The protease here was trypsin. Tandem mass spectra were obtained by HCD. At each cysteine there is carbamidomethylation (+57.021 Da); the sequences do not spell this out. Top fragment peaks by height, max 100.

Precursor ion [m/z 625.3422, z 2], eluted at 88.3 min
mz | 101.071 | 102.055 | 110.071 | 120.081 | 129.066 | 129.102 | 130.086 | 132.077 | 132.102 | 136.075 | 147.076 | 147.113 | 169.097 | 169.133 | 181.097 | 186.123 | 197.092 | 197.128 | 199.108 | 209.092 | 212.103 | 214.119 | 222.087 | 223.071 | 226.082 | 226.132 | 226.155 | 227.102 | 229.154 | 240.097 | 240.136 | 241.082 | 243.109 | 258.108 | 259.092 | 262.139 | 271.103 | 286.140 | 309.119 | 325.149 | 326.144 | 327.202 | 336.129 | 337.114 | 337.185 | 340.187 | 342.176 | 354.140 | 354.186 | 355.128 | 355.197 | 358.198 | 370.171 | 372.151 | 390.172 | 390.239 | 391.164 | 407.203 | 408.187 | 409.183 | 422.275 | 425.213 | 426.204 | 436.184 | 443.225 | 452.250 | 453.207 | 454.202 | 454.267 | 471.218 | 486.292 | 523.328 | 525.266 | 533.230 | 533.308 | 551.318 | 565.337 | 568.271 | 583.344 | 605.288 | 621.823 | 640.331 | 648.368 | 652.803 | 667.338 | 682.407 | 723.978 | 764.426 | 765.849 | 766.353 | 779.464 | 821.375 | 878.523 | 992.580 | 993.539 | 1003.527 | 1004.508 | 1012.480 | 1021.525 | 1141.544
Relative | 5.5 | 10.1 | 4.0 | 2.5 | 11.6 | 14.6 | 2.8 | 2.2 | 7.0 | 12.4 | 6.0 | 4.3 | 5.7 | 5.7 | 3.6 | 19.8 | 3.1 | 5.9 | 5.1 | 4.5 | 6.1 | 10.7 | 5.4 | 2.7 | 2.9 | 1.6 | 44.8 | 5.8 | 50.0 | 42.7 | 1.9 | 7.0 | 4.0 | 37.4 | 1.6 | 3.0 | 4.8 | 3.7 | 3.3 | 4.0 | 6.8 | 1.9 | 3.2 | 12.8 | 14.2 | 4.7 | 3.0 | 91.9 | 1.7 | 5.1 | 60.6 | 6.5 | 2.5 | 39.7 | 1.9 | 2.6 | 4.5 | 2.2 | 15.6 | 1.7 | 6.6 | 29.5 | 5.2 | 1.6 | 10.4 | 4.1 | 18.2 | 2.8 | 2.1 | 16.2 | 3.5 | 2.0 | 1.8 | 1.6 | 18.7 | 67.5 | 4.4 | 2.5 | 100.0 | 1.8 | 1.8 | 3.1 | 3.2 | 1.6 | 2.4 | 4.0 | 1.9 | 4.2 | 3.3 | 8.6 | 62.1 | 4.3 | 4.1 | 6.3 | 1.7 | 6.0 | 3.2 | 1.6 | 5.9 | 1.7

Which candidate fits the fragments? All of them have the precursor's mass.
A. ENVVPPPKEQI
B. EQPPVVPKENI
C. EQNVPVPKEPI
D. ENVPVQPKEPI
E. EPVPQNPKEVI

EQNVPVPKEPI, labeled C.

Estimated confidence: 99%
Fragment annotation: Imm-Q at 101.071 | a1+ at 102.055 | y1+ at 132.102 | internal-VP-CO at 169.133 | internal-NV-CO at 186.123 | internal-VP at 197.128 | internal-EP-CO at 199.108 | internal-EP-H2O at 209.092 | internal-NV at 214.119 | internal-PK at 226.155 | internal-EP at 227.102 | y2+ at 229.154 | b2-H2O+ at 240.097 | b2-NH3+ at 241.082 | internal-QN at 243.109 | b2+ at 258.108 | internal-PKE-H2O at 337.185 | y3-H2O+ at 340.187 | internal-QNV at 342.176 | b3-H2O+ at 354.140 | internal-PKE at 355.197 | y3+ at 358.198 | b3+ at 372.151 | y7++ at 390.239 | internal-PVPK at 422.275 | a4+ at 443.225 | internal-PKEP at 452.250 | b4-H2O+ at 453.207 | internal-VPKE at 454.267 | b4+ at 471.218 | y4+ at 486.292 | internal-PVPKE at 551.318 | y5-H2O+ at 565.337 | b5+ at 568.271 | y5+ at 583.344 | internal-PVPKEP at 648.368 | b6+ at 667.338 | y6+ at 682.407 | y7+ at 779.464 | y9+ at 992.580 | a9+ at 993.539 | b9-H2O+ at 1003.527 | b9-NH3+ at 1004.508 | b9+ at 1021.525